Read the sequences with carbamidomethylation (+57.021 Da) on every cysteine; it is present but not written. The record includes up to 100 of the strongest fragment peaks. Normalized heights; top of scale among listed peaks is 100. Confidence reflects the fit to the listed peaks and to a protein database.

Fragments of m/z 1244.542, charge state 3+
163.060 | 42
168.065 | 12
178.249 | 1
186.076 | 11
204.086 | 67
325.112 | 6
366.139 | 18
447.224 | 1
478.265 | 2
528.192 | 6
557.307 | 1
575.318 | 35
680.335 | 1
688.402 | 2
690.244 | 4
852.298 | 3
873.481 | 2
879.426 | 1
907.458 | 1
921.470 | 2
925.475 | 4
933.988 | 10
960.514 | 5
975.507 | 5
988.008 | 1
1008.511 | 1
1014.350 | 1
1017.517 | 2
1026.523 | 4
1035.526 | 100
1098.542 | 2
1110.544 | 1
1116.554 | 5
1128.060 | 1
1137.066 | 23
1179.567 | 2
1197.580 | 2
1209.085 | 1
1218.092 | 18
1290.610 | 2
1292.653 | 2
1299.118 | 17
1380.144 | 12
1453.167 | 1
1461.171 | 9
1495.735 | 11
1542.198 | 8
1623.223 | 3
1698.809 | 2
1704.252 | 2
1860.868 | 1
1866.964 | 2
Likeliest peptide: LDLSHNN[Glycan:HexNAc2Hex9]LSGQIPPSFK
Confidence in the match: 0.90
Modifications: an N-glycan of composition HexNAc2Hex9 on N7
Share of listed intensity explained: 73%
Backbone bonds with an ion: 6 of 16
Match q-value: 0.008
Precursor neutral mass: 3730.604 Da
Order not shown by the fragments: L1-N6, N7-L8, G10-Q11, P14-K17
Annotation:
* 1035.526 = Y1++
* 204.086 = oxonium HexNAc
* 575.318 = y5+
* 1137.066 = Y2++
* 1218.092 = Y3++
* 366.139 = oxonium HexHexNAc
* 1299.118 = Y4++
* 168.065 = oxonium HexNAc-2H2O
* 1380.144 = Y5++
* 186.076 = oxonium HexNAc-H2O
* 933.988 = Y0++
* 528.192 = oxonium Hex2HexNAc
* 960.514 = y9+
* 1866.964 = Y0+
* 873.481 = y8+
* 1292.653 = b12+
* 688.402 = y6+
* 478.265 = y4+
* 1179.567 = b11+
* 680.335 = b6+
* 907.458 = b8+
* 557.307 = y5-H2O+

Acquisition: The sample comes from Arabidopsis thaliana. Sample conditions: material: seedlings, MIK2-HA gel band; genotype: 35S::MIK2-HA overexpression; time: 2 weeks; medium: 1/2 MS plates; extract: anti-HA immunoprecipitation, in-gel trypsin digest. The proteins were cleaved with trypsin. The instrument was Orbitrap Fusion Lumos, and the fragmentation method was HCD.